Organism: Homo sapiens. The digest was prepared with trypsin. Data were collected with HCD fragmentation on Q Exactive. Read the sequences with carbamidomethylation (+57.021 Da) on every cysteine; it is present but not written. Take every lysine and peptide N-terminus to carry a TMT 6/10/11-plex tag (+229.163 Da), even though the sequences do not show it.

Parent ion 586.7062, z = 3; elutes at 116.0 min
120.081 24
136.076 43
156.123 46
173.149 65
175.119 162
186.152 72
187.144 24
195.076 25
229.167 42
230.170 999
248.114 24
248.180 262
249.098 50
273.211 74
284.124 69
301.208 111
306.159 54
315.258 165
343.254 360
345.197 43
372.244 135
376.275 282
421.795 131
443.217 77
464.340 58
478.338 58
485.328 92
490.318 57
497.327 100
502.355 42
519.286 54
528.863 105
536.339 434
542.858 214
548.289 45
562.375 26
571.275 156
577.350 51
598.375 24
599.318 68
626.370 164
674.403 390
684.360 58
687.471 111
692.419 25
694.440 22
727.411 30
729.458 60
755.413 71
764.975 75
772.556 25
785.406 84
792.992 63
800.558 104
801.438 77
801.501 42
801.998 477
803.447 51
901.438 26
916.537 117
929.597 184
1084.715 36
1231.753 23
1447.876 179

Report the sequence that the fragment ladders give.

The precursor m/z of 586.7062 at charge 3+ translates to a neutral mass of 1757.097 Da.

y-ion ladder, read starting at the C-terminus, from H2O plus a proton (19.018):
y1 376.275: +357.257 = K(+229.16)
y2 490.318: +114.043 = N
y3 577.350: +87.032 = S
y4 674.403: +97.053 = P
y5 803.447: +129.044 = E
y6 916.537: +113.090 = L/I
Delta (MH+ - last y): 841.57 = an unread stretch

Start at 1.007 (a proton) and follow the b series from the N-terminus:
b1 301.208: +300.201 = A with the terminal +229.16
b2 372.244: +71.036 = A
b3 485.328: +113.084 = L/I
b? 1084.715: +599.387 = an unread stretch

The complement of y 916.537 lies 357.25 from b 485.328: K(+229.16)

The peptide that matches is AALKLEPSNK, with a calculated mass of 1757.102 Da. The masses do not tell L from I, so that choice is not read from the ladders.

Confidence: confident, 99%
Labelled peaks: y1+ at 376.275; y2+ at 490.318; y3+ at 577.350; y4+ at 674.403; y5+ at 803.447; y6+ at 916.537; y9++ at 729.458; b1+ at 301.208; b2+ at 372.244; b3+ at 485.328; b4++ at 421.795; b5++ at 478.338; b6+ at 1084.715; b6++ at 542.858; a1+ at 273.211; whole tag at 230.170
Likely also present: IPGEETDTIQHMR, 3+, precursor 585.97. Ions: y1+ at 175.119; y2+ at 306.159; y3+ at 443.217; b3+ at 497.327; y4+ at 571.275; b4+ at 626.370; y5+ at 684.360; b5+ at 755.413; y6+ at 785.406